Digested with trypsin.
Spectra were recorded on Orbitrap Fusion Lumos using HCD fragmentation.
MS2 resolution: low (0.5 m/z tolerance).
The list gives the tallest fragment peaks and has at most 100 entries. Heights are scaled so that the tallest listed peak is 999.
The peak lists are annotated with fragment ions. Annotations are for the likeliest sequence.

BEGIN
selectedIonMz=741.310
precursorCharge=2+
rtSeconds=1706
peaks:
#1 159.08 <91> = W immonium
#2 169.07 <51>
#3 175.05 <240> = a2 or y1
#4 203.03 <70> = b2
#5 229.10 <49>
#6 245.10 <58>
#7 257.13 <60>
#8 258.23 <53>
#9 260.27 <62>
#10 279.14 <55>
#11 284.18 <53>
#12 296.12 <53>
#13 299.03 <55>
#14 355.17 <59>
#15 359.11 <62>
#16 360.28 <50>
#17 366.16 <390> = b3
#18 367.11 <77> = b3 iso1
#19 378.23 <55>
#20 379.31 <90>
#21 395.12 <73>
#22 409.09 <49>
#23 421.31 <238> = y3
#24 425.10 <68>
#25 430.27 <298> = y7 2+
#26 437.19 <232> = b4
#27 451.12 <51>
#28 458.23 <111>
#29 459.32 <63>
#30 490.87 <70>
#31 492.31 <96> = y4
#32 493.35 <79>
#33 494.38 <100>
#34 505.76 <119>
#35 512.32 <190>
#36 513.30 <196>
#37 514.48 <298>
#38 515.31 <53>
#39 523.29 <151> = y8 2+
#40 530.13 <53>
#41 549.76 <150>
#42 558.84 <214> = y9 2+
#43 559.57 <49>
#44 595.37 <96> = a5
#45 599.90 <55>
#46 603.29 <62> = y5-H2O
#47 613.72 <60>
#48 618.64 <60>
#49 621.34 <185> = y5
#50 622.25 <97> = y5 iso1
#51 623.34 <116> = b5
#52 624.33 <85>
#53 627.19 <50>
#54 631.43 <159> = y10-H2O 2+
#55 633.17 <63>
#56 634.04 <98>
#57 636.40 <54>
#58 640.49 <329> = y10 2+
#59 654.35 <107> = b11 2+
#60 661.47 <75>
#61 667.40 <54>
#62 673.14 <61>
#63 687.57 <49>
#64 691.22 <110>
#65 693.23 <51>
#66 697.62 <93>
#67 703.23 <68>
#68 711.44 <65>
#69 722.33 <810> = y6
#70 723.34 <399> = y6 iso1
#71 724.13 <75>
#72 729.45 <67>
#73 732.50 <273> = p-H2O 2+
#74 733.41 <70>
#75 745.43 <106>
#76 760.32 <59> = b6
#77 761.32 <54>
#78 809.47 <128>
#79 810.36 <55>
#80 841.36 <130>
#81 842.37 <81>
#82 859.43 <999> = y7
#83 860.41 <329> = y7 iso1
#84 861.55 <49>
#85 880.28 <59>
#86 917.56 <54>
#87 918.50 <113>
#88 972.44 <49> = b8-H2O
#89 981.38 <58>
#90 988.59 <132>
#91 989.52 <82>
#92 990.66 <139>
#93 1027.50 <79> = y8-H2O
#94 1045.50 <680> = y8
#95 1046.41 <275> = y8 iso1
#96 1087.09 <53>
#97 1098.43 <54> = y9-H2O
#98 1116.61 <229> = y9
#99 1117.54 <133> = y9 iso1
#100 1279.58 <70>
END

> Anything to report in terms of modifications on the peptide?
No, there is none to report.

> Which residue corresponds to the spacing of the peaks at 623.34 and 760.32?
The residue mass of histidine (H) is 137.06, which matches the gap of 136.98.

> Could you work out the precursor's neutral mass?
The neutral mass is 1480.605 Da, from (m/z − 1.00728) × 2.

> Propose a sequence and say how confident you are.
SDYAWHTEAMDR (99%)